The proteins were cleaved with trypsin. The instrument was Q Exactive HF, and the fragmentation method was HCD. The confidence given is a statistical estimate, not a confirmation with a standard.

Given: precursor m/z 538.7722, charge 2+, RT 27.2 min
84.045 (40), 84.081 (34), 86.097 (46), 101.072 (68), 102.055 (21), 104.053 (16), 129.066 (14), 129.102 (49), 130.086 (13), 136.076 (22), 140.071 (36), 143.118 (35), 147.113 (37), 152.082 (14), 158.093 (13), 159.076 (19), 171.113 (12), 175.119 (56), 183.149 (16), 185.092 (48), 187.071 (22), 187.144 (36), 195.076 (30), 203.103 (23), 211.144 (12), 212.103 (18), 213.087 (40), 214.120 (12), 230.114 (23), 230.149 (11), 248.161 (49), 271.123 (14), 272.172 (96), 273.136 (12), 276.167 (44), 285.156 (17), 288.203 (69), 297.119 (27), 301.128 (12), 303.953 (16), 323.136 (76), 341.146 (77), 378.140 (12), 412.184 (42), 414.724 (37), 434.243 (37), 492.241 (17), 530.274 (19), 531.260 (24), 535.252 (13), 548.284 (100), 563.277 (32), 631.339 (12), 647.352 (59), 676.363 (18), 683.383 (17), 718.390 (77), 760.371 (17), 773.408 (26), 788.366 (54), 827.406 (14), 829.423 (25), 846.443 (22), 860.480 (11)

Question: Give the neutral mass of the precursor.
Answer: 1075.530 Da, from (m/z − 1.00728) × 2.

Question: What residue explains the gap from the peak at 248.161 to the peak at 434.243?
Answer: They sit 186.082 apart, and that matches tryptophan (W) (residue mass 186.079).

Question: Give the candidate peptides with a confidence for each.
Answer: ETQAVNWTK
Confidence: 99%

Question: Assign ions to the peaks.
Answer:
84.045,immonium E-H2O
84.081,immonium K-NH3
101.072,immonium Q
102.055,a1
129.102,y1-H2O
130.086,y1-NH3
147.113,y1
203.103,a2
213.087,b2-H2O
230.149,y2-H2O
248.161,y2
285.156,AVN internal
341.146,b3-H2O
412.184,b4-H2O
414.724,y7-H2O 2+
434.243,y3
530.274,y4-H2O
531.260,y4-NH3
548.284,y4
647.352,y5
718.390,y6
829.423,y7-NH3
846.443,y7